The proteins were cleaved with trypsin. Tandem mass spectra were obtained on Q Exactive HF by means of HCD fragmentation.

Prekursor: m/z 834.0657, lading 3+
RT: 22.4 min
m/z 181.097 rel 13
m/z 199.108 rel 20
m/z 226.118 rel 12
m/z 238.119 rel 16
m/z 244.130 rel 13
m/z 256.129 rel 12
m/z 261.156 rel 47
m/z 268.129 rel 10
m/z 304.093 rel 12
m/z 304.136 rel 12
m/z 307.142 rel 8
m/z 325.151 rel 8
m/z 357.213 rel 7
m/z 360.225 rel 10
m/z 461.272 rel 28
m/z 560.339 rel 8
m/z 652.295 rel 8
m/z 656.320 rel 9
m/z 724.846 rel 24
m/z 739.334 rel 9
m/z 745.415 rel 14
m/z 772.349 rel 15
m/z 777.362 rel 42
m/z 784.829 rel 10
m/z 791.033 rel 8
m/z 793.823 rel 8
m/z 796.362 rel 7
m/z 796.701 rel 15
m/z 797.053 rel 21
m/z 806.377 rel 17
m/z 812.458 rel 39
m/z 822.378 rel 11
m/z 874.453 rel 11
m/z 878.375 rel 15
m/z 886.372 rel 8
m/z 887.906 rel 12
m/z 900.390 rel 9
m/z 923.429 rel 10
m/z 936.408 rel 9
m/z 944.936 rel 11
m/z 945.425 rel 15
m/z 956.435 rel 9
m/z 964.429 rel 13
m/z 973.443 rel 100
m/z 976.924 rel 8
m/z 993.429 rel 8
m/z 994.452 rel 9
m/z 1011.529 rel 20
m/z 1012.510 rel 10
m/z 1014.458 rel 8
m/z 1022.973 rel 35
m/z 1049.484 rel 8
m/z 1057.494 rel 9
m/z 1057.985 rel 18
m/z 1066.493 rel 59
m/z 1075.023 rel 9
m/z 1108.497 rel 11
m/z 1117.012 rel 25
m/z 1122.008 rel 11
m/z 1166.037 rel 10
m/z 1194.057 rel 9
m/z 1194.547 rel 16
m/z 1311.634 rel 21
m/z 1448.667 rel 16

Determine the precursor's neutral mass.
2499.175 Da, where the mass equals 3 times (m/z − 1.00728).

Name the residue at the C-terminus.
Lysine, K.

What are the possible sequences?
LGPTSVGNYYHGQDHEGQVTVNK (prob. 99%)

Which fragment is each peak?
181.097 → int. PT-H2O
199.108 → int. PT
238.119 → int. GPT-H2O
244.130 → y2-NH3
256.129 → int. GPT
261.156 → y2
360.225 → y3
461.272 → y4
560.339 → y5
656.320 → y12 2+
724.846 → y13 2+
745.415 → y7
777.362 → y21 3+
806.377 → y14 2+
874.453 → y8
878.375 → b16 2+
887.906 → y15 2+
936.408 → y16-NH3 2+
944.936 → y16 2+
964.429 → y17-H2O 2+
973.443 → y17 2+
1011.529 → y9
1014.458 → y18-NH3 2+
1022.973 → y18 2+
1057.494 → y19-H2O 2+
1057.985 → y19-NH3 2+
1066.493 → y19 2+
1108.497 → y20-NH3 2+
1117.012 → y20 2+
1194.057 → y22 2+
1311.634 → y12
1448.667 → y13